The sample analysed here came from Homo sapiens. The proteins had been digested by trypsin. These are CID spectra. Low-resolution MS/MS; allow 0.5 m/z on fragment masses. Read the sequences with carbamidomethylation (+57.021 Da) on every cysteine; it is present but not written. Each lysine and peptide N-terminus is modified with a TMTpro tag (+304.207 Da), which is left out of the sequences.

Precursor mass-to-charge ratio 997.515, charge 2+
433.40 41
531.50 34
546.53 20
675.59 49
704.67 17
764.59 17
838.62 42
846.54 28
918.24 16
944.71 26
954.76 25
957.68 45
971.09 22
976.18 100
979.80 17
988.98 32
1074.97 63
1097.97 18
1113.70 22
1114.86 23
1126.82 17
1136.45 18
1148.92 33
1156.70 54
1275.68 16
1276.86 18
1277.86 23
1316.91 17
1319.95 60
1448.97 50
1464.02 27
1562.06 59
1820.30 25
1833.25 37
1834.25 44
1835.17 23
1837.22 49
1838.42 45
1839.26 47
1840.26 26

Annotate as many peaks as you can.
| m/z | ion |
|---|---|
| 531.50 | y4 |
| 846.54 | y7 |
| 1156.70 | y9 |
| 1319.95 | y10 |
| 1448.97 | y11 |
| 1562.06 | y12 |
| 433.40 | b1 |
| 546.53 | b2 |
| 675.59 | b3 |
| 838.62 | b4 |
| 1148.92 | b6 |
| 1464.02 | b9 |
| 1820.30 | b12 |
| 1316.91 | b8-H2O |
| 988.98 | precursor-H2O++ |

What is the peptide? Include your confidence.
QIEYYFSVENLER (high)

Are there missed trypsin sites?
No site was missed.